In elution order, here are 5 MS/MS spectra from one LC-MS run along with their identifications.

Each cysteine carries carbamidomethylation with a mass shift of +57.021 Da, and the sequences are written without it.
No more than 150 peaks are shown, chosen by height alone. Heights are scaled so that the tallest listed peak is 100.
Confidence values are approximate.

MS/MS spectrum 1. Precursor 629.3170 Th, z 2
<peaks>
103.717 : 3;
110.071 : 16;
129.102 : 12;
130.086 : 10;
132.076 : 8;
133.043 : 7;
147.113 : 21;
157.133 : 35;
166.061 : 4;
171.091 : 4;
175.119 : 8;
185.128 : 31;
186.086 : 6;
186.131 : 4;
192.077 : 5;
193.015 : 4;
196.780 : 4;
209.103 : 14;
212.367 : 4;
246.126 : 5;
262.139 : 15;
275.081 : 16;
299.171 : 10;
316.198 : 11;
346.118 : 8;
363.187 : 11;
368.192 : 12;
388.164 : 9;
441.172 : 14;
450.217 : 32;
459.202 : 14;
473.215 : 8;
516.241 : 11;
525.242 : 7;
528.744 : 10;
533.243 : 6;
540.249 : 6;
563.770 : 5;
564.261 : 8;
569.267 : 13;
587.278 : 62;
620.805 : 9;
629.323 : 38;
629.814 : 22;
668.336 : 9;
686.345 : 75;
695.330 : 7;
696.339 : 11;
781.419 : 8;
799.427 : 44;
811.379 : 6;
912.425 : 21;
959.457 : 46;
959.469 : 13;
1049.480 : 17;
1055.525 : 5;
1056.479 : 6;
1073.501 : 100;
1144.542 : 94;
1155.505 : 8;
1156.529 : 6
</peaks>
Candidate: IANCIVHSTDK
Confidence: confident
Other contenders: none
Modifications: only the fixed ones; Explained intensity: 73%
Ions assigned: 110.07 -> H immonium; 129.10 -> y1-H2O; 130.09 -> y1-NH3; 133.04 -> C(cam) immonium; 147.11 -> y1; 157.13 -> a2; 185.13 -> b2; 186.09 -> int(AN); 186.13 -> b2 iso1; 262.14 -> y2; 275.08 -> int(NC); 299.17 -> b3; 346.12 -> int(ANC); 363.19 -> y3; 388.16 -> int(NCI); 441.17 -> int(HSTD); 450.22 -> y4; 459.20 -> b4; 528.74 -> y9-NH3²⁺; 563.77 -> y10-H2O²⁺; 564.26 -> y10-NH3²⁺; 569.27 -> y5-H2O; 587.28 -> y5; 620.81 -> precursor-NH3²⁺; 668.34 -> y6-H2O; 686.35 -> y6; 781.42 -> y7-H2O; 799.43 -> y7; 959.46 -> y8; 1056.48 -> y9-NH3; 1073.50 -> y9; 1144.54 -> y10

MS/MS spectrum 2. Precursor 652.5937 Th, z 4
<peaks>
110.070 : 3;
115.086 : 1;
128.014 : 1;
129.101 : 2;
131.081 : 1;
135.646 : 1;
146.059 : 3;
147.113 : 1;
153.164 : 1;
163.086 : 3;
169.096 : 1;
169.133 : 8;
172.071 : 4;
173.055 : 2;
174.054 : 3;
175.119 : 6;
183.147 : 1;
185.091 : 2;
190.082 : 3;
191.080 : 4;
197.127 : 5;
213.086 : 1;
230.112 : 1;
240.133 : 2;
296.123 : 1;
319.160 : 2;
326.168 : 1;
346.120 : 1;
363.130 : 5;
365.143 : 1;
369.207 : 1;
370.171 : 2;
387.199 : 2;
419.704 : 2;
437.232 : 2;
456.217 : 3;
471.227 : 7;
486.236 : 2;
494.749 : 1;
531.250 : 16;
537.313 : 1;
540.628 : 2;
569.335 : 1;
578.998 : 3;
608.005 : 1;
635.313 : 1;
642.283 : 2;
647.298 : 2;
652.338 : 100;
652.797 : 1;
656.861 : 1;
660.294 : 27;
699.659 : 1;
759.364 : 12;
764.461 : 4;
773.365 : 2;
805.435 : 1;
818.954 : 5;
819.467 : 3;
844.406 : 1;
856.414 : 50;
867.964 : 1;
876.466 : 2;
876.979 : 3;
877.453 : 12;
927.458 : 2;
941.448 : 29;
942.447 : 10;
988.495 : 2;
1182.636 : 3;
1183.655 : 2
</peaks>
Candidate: DPTQKPSPHPVKPLSAAPVEGSPDR
Confidence: fairly confident
Other contenders: none
Modifications: none; Explained intensity: 40%
Ions assigned: 110.07 -> H immonium; 169.10 -> int(AP); 169.13 -> int(PV-CO); 175.12 -> y1; 185.09 -> a2; 197.13 -> int(PV); 213.09 -> b2; 230.11 -> int(TQ); 240.13 -> int(AAP); 296.12 -> b3-H2O; 326.17 -> int(PVE); 370.17 -> y3-NH3; 387.20 -> y3; 419.70 -> y8-H2O²⁺; 456.22 -> y4-H2O; 486.24 -> b9-NH3²⁺; 494.75 -> b9²⁺; 531.25 -> y5; 540.63 -> y16³⁺; 642.28 -> y6-H2O; 656.86 -> b12²⁺; 660.29 -> y6; 759.36 -> y7; 805.44 -> b15²⁺; 856.41 -> y8; 867.96 -> b17-NH3²⁺; 876.47 -> b17²⁺; 927.46 -> y9; 988.50 -> b9

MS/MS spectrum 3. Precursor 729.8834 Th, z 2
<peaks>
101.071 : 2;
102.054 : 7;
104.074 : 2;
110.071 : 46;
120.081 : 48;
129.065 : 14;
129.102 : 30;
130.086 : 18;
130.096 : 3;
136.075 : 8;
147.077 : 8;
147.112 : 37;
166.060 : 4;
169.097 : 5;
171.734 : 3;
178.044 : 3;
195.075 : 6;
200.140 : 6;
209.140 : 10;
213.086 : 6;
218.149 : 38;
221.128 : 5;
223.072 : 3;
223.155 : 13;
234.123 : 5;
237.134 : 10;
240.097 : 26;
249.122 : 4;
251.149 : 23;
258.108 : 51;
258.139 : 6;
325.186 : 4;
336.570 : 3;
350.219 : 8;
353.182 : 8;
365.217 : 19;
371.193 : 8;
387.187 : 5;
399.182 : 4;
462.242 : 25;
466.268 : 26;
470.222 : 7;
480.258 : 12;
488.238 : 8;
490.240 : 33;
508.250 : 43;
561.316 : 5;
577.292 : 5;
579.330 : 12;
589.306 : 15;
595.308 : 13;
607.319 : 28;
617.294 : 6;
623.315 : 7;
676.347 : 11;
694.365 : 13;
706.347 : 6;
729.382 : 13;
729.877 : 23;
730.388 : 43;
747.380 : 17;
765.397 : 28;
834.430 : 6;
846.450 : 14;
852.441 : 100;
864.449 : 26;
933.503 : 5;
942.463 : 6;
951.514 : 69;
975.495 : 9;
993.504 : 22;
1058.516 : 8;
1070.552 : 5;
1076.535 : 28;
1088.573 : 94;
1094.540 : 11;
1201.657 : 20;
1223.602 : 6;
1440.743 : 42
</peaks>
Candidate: EQLHVSAVETFAK
Confidence: confident
Other contenders: none
Modifications: none; Explained intensity: 79%
Ions assigned: 101.07 -> Q immonium; 102.05 -> a1; 110.07 -> H immonium; 120.08 -> F immonium; 129.10 -> y1-H2O; 130.09 -> y1-NH3; 147.11 -> y1; 200.14 -> y2-H2O; 209.14 -> int(HV-CO); 218.15 -> y2; 221.13 -> int(TF-CO); 223.16 -> int(LH-CO); 237.13 -> int(HV); 240.10 -> b2-H2O; 249.12 -> int(TF); 251.15 -> int(LH); 258.11 -> b2; 350.22 -> int(LHV); 353.18 -> b3-H2O; 365.22 -> y3; 371.19 -> b3; 387.19 -> int(SAVE); 466.27 -> y4; 480.26 -> a4; 490.24 -> b4-H2O; 508.25 -> b4; 577.29 -> y5-H2O; 589.31 -> b5-H2O; 595.31 -> y5; 607.32 -> b5; 676.35 -> b6-H2O; 729.88 -> precursor²⁺; 747.38 -> b7-H2O; 765.40 -> b7; 834.43 -> y8-H2O; 846.45 -> b8-H2O; 852.44 -> y8; 864.45 -> b8; 933.50 -> y9-H2O; 951.51 -> y9; 975.50 -> b9-H2O; 993.50 -> b9; 1070.55 -> y10-H2O; 1076.54 -> b10-H2O; 1088.57 -> y10; 1094.54 -> b10; 1201.66 -> y11; 1223.60 -> b11-H2O

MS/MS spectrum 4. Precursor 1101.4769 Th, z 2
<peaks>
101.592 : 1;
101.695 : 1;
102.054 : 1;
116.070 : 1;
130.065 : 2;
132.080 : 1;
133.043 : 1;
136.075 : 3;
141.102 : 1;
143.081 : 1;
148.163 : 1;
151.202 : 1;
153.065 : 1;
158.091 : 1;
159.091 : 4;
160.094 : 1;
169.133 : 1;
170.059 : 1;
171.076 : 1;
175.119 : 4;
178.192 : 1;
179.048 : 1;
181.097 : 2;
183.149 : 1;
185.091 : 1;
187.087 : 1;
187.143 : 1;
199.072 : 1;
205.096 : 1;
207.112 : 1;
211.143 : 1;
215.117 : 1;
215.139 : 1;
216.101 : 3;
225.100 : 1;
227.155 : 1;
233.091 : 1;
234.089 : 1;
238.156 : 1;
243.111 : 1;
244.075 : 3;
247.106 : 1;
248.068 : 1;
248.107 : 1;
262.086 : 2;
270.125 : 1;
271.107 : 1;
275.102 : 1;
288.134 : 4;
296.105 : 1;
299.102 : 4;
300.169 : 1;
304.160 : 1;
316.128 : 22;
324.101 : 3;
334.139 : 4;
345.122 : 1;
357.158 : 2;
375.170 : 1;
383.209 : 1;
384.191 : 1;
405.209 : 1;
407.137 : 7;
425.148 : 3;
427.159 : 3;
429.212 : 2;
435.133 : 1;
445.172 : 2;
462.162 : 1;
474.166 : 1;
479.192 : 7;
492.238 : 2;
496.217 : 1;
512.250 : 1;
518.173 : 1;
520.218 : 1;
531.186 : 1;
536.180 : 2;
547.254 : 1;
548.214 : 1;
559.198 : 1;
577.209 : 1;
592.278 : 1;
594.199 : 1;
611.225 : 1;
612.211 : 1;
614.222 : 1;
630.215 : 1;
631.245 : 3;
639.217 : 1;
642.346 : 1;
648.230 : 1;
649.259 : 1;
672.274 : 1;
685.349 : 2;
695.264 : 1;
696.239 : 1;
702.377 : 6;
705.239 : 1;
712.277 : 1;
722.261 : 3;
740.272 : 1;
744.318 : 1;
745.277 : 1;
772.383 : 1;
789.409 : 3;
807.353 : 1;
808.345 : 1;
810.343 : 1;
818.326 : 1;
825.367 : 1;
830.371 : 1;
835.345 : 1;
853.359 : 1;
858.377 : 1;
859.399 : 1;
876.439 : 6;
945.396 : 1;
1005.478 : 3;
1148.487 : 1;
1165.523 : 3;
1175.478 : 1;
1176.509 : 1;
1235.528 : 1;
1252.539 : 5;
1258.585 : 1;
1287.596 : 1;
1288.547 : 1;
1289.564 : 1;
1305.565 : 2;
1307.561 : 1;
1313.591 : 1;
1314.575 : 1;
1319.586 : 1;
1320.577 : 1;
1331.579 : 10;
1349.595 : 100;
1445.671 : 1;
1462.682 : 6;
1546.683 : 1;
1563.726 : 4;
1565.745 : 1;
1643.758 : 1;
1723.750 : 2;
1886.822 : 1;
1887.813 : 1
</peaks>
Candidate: WEYCTIPSCESSPLSTER
Confidence: confident
Other contenders: none
Modifications: only the fixed ones; Explained intensity: 76%
Ions assigned: 102.05 -> E immonium; 133.04 -> C(cam) immonium; 136.08 -> Y immonium; 158.09 -> y1-NH3; 159.09 -> W immonium; 160.09 -> W immonium iso1; 175.12 -> y1; 183.15 -> int(IP-CO); 185.09 -> int(PS); 187.14 -> int(TI-CO); 211.14 -> int(IP); 215.14 -> int(TI); 234.09 -> int(CT-CO); 244.08 -> int(CT-H2O); 248.07 -> int(SC); 262.09 -> int(CT); 288.13 -> a2; 296.11 -> int(YC-CO); 304.16 -> y2; 316.13 -> b2; 324.10 -> int(YC); 345.12 -> int(PSC); 357.16 -> int(CTI-H2O); 375.17 -> int(CTI); 405.21 -> y3; 407.14 -> int(YCT-H2O); 425.15 -> int(YCT); 474.17 -> int(PSCE); 479.19 -> b3; 492.24 -> y4; 611.23 -> a4; 639.22 -> b4; 648.23 -> int(PSCESS); 685.35 -> y6-NH3; 702.38 -> y6; 712.28 -> a5; 722.26 -> b5-H2O; 740.27 -> b5; 772.38 -> y7-NH3; 789.41 -> y7; 835.35 -> b6-H2O; 853.36 -> b6; 876.44 -> y8; 1005.48 -> y9; 1148.49 -> y10-NH3; 1165.52 -> y10; 1235.53 -> y11-NH3; 1252.54 -> y11; 1331.58 -> y12-H2O; 1349.60 -> y12; 1462.68 -> y13; 1563.73 -> y14; 1723.75 -> y15; 1886.82 -> y16

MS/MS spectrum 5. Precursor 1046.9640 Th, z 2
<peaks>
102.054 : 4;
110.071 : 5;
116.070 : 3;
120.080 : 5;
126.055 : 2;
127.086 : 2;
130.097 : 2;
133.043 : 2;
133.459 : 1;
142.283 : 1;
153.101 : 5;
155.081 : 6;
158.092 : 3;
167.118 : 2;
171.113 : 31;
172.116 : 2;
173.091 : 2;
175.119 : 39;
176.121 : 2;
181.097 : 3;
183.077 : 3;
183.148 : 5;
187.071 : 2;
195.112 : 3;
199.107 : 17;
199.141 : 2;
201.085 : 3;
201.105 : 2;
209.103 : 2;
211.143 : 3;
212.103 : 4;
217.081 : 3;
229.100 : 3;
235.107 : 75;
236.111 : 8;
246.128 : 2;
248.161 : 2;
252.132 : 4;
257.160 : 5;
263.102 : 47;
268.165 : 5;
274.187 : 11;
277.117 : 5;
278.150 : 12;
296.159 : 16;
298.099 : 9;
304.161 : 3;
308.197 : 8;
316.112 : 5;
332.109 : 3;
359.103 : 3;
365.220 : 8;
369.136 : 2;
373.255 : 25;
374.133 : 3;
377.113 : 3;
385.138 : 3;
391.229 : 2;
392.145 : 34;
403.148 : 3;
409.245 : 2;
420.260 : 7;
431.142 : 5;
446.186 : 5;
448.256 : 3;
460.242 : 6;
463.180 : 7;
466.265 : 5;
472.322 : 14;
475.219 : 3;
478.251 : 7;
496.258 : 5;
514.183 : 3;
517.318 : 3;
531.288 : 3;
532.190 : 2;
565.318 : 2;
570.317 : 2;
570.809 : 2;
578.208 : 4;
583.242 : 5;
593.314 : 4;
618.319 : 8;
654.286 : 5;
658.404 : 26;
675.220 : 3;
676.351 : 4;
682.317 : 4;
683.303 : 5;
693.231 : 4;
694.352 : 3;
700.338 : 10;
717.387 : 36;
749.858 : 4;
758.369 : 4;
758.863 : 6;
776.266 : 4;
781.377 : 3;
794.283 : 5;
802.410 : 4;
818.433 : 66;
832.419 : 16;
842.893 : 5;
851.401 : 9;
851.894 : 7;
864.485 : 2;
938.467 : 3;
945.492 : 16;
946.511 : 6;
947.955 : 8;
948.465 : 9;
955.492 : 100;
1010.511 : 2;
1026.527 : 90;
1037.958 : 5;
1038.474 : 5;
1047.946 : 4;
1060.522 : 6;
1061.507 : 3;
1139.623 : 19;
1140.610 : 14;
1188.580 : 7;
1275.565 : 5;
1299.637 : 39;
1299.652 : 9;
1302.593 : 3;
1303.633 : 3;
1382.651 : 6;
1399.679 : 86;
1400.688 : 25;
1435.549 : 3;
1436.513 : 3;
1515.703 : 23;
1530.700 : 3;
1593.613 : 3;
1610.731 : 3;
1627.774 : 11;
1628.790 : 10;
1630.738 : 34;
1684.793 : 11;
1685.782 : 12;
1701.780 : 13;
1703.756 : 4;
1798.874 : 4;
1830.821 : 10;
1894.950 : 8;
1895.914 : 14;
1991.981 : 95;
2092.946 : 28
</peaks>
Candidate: DFEADDTCLAHCWVVVR
Confidence: confident
Other contenders: none
Modifications: only the fixed ones; Explained intensity: 48%
Ions assigned: 102.05 -> E immonium; 110.07 -> H immonium; 120.08 -> F immonium; 133.04 -> C(cam) immonium; 158.09 -> y1-NH3; 173.09 -> int(EA-CO); 175.12 -> y1; 176.12 -> y1 iso1; 183.08 -> int(EA-H2O); 187.07 -> int(AD); 201.09 -> int(EA); 209.10 -> int(AH); 217.08 -> int(DT); 235.11 -> a2; 236.11 -> a2 iso1; 257.16 -> y2-NH3; 263.10 -> b2; 274.19 -> y2; 277.12 -> int(FE); 298.10 -> int(HC); 316.11 -> int(EAD); 332.11 -> int(DDT); 359.10 -> int(DTC-H2O); 369.14 -> int(AHC); 373.26 -> y3; 374.13 -> b3-H2O; 377.11 -> int(DTC); 392.15 -> b3; 403.15 -> int(ADDT); 431.14 -> int(EADD); 446.19 -> int(CWV); 463.18 -> b4; 472.32 -> y4; 578.21 -> b5; 583.24 -> int(HCWV); 658.40 -> y5; 675.22 -> b6-H2O; 693.23 -> b6; 758.37 -> y12²⁺; 776.27 -> b7-H2O; 794.28 -> b7; 818.43 -> y6; 851.40 -> y14²⁺; 938.47 -> y7-NH3; 955.49 -> y7; 1026.53 -> y8; 1037.96 -> precursor-H2O²⁺; 1299.65 -> y10; 1515.70 -> y12; 1630.74 -> y13; 1701.78 -> y14; 1830.82 -> y15

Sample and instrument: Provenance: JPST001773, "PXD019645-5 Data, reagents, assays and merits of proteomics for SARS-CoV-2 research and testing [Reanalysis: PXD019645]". Enzyme: trypsin. Instrument of acquisition: Orbitrap Fusion Lumos.